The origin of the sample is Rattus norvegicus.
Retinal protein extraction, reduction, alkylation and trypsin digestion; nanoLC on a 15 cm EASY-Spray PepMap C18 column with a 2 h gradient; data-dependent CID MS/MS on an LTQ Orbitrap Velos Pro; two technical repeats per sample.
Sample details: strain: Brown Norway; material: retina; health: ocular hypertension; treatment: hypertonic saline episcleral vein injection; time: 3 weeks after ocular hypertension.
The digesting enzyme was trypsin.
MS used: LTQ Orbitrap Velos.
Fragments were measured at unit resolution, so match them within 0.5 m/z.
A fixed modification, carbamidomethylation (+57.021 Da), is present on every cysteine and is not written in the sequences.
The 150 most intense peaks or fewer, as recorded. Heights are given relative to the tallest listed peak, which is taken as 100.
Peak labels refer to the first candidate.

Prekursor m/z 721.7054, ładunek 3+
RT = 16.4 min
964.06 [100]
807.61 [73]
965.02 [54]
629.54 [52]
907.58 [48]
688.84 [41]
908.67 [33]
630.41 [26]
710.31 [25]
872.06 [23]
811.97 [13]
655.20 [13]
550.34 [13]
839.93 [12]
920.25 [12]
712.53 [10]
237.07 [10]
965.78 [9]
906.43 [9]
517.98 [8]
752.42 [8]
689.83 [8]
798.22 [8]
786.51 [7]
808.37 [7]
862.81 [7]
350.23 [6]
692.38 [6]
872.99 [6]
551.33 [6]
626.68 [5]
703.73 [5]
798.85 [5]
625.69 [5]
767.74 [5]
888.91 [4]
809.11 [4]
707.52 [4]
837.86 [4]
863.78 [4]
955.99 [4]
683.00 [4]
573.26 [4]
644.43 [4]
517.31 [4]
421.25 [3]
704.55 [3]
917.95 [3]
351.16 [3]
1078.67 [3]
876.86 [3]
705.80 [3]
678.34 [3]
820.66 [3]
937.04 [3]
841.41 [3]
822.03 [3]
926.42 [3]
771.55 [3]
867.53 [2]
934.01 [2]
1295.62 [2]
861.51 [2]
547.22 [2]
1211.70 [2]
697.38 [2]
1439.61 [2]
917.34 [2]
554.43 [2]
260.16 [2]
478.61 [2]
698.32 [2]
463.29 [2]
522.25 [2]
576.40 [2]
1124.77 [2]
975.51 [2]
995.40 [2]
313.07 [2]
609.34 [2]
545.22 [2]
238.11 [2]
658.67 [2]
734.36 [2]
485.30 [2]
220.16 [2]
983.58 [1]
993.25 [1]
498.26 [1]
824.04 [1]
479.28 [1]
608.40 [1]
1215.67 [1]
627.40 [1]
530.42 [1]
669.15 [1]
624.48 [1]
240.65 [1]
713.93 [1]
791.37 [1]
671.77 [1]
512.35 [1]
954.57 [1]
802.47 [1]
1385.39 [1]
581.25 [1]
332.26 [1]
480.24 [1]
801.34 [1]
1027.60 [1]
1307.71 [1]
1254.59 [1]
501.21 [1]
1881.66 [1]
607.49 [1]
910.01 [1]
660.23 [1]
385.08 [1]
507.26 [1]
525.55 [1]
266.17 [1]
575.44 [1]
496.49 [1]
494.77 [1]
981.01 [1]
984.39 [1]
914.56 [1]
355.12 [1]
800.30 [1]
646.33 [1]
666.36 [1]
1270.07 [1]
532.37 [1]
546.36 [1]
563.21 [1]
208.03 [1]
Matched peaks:
y5: 644.43
y10²⁺: 629.54
y14²⁺: 807.61
y15²⁺ +E: 872.06
y16²⁺ +A: 907.58
y17²⁺ +L: 964.06
y18³⁺ +H: 688.84
b2 +VH: 237.07
b3 +L: 350.23
b4 +A: 421.25
b5 +E: 550.34
b9: 906.43
b16²⁺: 888.91
y6-H2O: 786.51
b5 M+1: 551.33
Plausible peptides:
* VHLAEPSGDPARECKEIVR: 99%
Chemical formula: C91H151N29O30S
Mass error: +1.9 ppm
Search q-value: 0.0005